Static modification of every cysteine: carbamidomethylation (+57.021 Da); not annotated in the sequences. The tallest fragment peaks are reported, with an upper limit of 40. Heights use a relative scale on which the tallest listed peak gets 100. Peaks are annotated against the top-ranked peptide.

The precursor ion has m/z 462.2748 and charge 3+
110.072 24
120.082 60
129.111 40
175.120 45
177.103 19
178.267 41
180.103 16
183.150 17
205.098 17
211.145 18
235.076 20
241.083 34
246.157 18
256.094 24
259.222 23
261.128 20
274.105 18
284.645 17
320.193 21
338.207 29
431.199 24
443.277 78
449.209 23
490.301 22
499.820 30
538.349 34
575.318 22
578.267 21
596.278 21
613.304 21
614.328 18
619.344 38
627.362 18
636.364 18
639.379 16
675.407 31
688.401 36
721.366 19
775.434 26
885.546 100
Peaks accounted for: 885.55 -> y7, 443.28 -> y7^2, 175.12 -> y1, 538.35 -> y4, 675.41 -> y5, 499.82 -> y8^2, 338.21 -> y5^2, 110.07 -> imm H, 256.09 -> internal GTD-18, 274.11 -> internal GTD, 627.36 -> y11-18^2, 636.36 -> y11^2
ID: LGTDIPIHHIIR (99%)
Mods: none | Formula: C63H105N19O16 | Calculated mass: 1383.7987 Da | Bonds covered: 6 of 11 | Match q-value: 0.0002 | Protein's organism: Rhizobium etli | Residues whose order the peaks leave open: G2-D4, P6-I7, H9-I11

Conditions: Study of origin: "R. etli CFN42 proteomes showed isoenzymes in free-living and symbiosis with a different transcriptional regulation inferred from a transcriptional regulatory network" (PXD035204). Sample from Rhizobium etli CFN 42. Sample conditions: strain: CFN42; material: bacteroids from root nodules; setting: symbiosis with Phaseolus vulgaris; time: 18 days post-inoculation. Proteins were cut into peptides with trypsin. Instrument used: LTQ. Fragmentation used: HCD.